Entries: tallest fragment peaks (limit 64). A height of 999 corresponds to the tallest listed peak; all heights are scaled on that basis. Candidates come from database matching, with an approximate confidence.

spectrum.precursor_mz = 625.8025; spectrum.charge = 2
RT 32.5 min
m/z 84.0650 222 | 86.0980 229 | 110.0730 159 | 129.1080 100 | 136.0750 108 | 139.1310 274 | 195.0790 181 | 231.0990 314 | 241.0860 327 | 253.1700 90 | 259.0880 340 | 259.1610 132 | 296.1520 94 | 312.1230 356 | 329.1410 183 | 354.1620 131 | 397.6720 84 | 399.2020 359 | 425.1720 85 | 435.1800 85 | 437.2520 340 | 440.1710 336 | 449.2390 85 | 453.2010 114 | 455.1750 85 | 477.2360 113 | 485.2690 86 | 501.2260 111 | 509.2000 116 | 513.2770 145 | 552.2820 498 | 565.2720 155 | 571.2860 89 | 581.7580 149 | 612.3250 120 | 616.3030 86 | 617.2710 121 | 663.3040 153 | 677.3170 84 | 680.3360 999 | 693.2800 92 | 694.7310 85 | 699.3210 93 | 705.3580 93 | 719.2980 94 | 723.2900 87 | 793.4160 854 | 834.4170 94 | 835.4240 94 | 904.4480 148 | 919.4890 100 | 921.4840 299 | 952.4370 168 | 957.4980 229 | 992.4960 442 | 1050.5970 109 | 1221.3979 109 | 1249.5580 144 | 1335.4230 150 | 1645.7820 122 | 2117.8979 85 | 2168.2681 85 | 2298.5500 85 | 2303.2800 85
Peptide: EEAQLQDRVY
Assignment confidence: almost certain
Chemical formula: C53H83N15O20
Theoretical neutral mass: 1249.5939 Da
Precursor mass error: -2.7 ppm
Intensity explained: 48%
Cleavages seen: 6 of 9
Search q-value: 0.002
Source protein: Transmembrane and coiled-coil domain-containing protein 6 (TMCO6, Q96DC7)
Protein positions: 475-484
Protein's organism: Homo sapiens
Assigned peaks:
ion	m/z
y3	437.25
y4	552.28
y5	680.34
y6	793.42
y7	921.48
b2	259.09
b6	699.32
y5-NH3	663.30
y7-NH3	904.45
b2-H2O	241.09
b3-H2O	312.12
b4-H2O	440.17
b8-H2O	952.44
a2	231.10
internal LQDR	513.28
imm L/I	86.10
imm Y	136.08

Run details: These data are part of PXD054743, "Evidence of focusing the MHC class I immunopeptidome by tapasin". Sample: Homo sapiens. Experimental condition: strain: LCL 721.220; material: B-lymphoblast cell line; genotype: HLA-B*44:02 with tapasin; extract: MHC class I immunoaffinity purified peptides, acid eluted; fraction: 1. The spectra come from peptides that were not subjected to protease digestion. Instrument used: TripleTOF 5600.